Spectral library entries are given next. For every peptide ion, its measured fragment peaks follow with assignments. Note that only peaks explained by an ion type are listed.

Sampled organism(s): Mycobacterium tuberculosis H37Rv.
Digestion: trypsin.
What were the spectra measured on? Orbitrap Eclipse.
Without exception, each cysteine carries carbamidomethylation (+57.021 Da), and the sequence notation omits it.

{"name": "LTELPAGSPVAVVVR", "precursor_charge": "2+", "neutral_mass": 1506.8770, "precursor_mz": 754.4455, "ions": [[175.119,4,"y(1)"],[187.144,4,"a(2)"],[197.128,16,"b(2)-18"],[215.139,10,"b(2)"],[226.119,2,"int. PAG"],[313.151,4,"int. PAGS"],[326.172,27,"b(3)-18"],[344.183,17,"b(3)"],[439.257,3,"b(4)-18"],[457.266,4,"b(4)"],[526.318,19,"y(11)(2+)"],[739.485,16,"y(7)"],[826.511,3,"y(8)"],[883.537,13,"y(9)"],[954.574,9,"y(10)"],[1033.611,3,"y(11)-18"],[1051.625,100,"y(11)"],[1164.701,3,"y(12)"],[1293.751,2,"y(13)"]]}
Probability: 99%

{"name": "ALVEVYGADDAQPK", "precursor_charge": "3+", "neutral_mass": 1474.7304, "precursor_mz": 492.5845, "ions": [[129.102,12,"y(1)-18"],[136.076,100,"immonium Y"],[147.113,6,"y(1)"],[157.133,67,"a(2)"],[185.129,27,"b(2)"],[200.103,7,"int. AQ"],[201.124,27,"int. VE-28"],[221.092,7,"int. YG"],[226.155,12,"y(2)-18"],[229.119,45,"int. VE"],[231.061,8,"int. DD"],[235.144,7,"int. VY-28"],[244.166,77,"y(2)"],[263.141,5,"int. VY"],[284.198,24,"b(3)"],[292.129,6,"int. YGA"],[302.099,5,"int. ADD"],[328.188,15,"int. VEV"],[354.213,6,"y(3)-18"],[355.198,6,"y(3)-17"],[359.118,5,"int. GADD"],[407.156,5,"int. YGAD"],[413.240,28,"b(4)"],[430.156,8,"int. DDAQ"],[443.263,29,"y(4)"],[482.726,6,"y(9)(2+)"],[484.315,7,"a(5)"],[512.309,14,"b(5)"],[558.289,34,"y(5)"],[673.316,61,"y(6)"],[732.397,6,"b(7)"],[744.351,18,"y(7)"],[801.381,44,"y(8)"],[964.439,20,"y(9)"]]}
Probability: 99%